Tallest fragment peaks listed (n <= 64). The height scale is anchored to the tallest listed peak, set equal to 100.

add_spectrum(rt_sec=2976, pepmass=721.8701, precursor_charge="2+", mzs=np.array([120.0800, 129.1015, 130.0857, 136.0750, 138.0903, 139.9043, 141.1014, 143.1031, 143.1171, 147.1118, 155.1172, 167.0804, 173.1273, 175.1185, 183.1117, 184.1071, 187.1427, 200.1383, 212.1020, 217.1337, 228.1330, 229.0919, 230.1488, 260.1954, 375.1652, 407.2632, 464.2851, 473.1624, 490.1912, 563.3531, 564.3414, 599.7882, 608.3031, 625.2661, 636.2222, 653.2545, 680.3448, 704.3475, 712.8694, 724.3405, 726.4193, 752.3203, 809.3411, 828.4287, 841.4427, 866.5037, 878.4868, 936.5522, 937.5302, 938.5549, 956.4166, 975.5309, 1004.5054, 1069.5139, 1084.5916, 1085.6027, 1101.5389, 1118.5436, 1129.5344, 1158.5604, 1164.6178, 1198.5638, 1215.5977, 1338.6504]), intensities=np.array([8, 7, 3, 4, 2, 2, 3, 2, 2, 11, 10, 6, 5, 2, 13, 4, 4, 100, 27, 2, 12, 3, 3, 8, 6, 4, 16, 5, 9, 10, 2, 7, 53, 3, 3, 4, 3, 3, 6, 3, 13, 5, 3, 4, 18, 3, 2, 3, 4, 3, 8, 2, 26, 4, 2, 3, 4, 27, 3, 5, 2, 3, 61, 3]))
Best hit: NLPNYDYVGFIK (almost certain)
Formula: C69H99N15O19; Calculated mass: 1441.7242 Da; Precursor mass error: +1.0 ppm; Intensity explained: 75%; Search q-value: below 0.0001; From protein: GATA-type domain-containing protein (lin-66, O62020); Residues: 355-366; Measured neutral mass: 1441.726 Da; Order not fixed by the main ion series: N1-L2
Peaks accounted for:
y1	147.1118
y2	260.1954
y3	407.2632
y4	464.2851
y5	563.3531
y6	726.4193
y7	841.4427
y8	1004.5054
y9	1118.5436
y10	1215.5977
y10^2	608.3031
b2	228.1330
y1-H2O	129.1015
y1-NH3	130.0857
y10-NH3	1198.5638
y10-NH3^2	599.7882
a2	200.1383
int(PN-CO)	184.1071
int(PN)	212.1020
int(PNY)	375.1652
int(PNYD)	490.1912
int(PNYDY)	653.2545
int(PNYDYV)	752.3203
immonium F	120.0800
immonium Y	136.0750

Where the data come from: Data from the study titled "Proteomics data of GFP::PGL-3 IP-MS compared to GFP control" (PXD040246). Material from Caenorhabditis elegans was analysed. Sample details: material: embryos; treatment: heat stress (26 °C); extract: GFP-Trap immunoprecipitation. The protease used was trypsin. MS2 spectra: HCD, acquired on Orbitrap Exploris 480.